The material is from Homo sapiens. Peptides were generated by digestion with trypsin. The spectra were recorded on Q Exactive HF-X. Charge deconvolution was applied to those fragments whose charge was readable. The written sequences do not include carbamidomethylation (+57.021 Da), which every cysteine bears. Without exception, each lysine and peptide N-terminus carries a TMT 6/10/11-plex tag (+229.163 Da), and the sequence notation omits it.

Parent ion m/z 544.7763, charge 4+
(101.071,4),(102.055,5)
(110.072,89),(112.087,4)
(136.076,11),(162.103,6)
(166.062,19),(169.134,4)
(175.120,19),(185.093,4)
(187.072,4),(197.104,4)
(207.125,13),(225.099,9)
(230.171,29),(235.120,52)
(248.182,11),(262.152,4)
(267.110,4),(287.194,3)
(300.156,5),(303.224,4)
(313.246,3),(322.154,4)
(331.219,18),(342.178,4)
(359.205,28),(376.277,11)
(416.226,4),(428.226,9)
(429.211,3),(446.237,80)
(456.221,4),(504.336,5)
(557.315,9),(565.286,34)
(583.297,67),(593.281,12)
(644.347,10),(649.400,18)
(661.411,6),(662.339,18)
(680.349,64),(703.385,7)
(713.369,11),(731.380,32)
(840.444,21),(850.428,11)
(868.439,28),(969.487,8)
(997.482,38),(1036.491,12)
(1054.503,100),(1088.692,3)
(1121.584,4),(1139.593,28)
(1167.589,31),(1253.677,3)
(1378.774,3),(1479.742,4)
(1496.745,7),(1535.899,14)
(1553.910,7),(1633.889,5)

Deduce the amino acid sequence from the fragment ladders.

The precursor at m/z 544.7763 with charge 4+ has a neutral mass of 2175.076 Da.

y series, read from the C-terminus, starting from water plus a proton (19.018):
y1 175.120: +156.102 = R
y2 262.152: +87.032 = S
y3 359.205: +97.053 = P
y4 446.237: +87.032 = S
y5 583.297: +137.060 = H
y6 680.349: +97.052 = P
The last y ion falls 1495.73 short of MH+, which corresponds to residues left unassigned

Series: b; read from: N-terminus; start: a proton (1.007):
b1 331.219: +330.212 = T with the terminal +229.16
b3 557.315: +226.096 = perhaps E + P (order unknown)
b4 644.347: +87.032 = S
b5 731.380: +87.033 = S
b6 868.439: +137.059 = H
b7 997.482: +129.043 = E
b8 1054.503: +57.021 = G
b9 1167.589: +113.086 = L/I
b ion 1496.745: +329.156 = residues left unassigned

Reading, N- to C-terminus: T(226.096 Da)SSHEGL(329.156 Da)PHSPSR (unresolved stretches are given as masses). Mass does not tell L from I, so L stands for either.

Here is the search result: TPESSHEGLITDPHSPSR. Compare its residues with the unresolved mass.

- PE: calculated 226.095, observed 226.096
- ITD: calculated 329.159, observed 329.156
Total: 2175.076 Da calculated, 2175.076 Da from the precursor.

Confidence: confident, 99%
Identified fragments: {"imm. E": 102.055, "imm. H": 110.072, "imm. R-NH3": 112.087, "y1+": 175.120, "int(SP)": 185.093, "int(EG)": 187.072, "int(SH-CO)": 197.104, "int(PH-CO)": 207.125, "int(SH)": 225.099, "tag ion": 230.171, "int(PH)": 235.120, "y2+": 262.152, "int(HE)": 267.110, "int(EGL)": 300.156, "a1+": 303.224, "int(PHS)": 322.154, "b1+": 331.219, "y3-NH3+": 342.178, "y3+": 359.205, "y4-H2O+": 428.226, "y4-NH3+": 429.211, "y4+": 446.237, "b3+": 557.315, "y5-H2O+": 565.286, "y5+": 583.297, "b4+": 644.347, "y6-H2O+": 662.339, "y6+": 680.349, "a5+": 703.385, "b5-H2O+": 713.369, "b5+": 731.380, "a6+": 840.444, "b6-H2O+": 850.428, "b6+": 868.439, "a7+": 969.487, "b7+": 997.482, "b8-H2O+": 1036.491, "b8+": 1054.503, "a9+": 1139.593, "b9+": 1167.589, "b12+": 1496.745}